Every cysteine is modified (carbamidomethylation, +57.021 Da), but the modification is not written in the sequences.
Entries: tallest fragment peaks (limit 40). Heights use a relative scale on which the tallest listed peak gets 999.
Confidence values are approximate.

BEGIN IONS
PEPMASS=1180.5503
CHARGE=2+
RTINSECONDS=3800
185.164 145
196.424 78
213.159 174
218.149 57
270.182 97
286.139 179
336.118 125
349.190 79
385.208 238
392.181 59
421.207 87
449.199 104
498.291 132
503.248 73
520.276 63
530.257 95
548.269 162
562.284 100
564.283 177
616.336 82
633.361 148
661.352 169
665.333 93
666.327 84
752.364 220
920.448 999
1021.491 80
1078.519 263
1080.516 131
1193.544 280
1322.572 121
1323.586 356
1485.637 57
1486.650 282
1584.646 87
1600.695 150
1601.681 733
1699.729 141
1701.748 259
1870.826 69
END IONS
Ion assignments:
- a2, 185.164
- b2, 213.159
- y2, 218.149
- internal GLV, 270.182
- internal DGL, 286.139
- internal YDG, 336.118
- y3, 349.190
- internal DGLV, 385.208
- internal LYD, 392.181
- internal LYDG, 449.199
- a5, 520.276
- b5-H2O, 530.257
- b5, 548.269
- y5, 564.283
- a6, 633.361
- b6, 661.352
- y6, 665.333
- y7, 752.364
- y9, 920.448
- y10, 1021.491
- y11, 1078.519
- y12, 1193.544
- y13, 1322.572
- y14, 1485.637
- y15, 1600.695
- y16, 1699.729
Candidate: VLYDGLVDYEDGTPASTSQMAK (high)
Elemental formula: C102H158N24O38S | Theoretical neutral mass: 2359.0890 Da | Error: -1.2 ppm | Matched intensity: 64% | Bonds covered: 15 of 21 | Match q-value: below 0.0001 | Protein: quinol--cytochrome-c reductase (SMACR_08476, A0A8S8ZGR1) | Order not fixed by the main ion series: V1-L2, Y3-G5, P14-A15, S18-Q19, A21-K22

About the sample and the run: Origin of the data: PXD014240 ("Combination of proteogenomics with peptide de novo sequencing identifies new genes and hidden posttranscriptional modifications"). The biological source of the sample is Sordaria macrospora. Digestion of the proteins employed trypsin.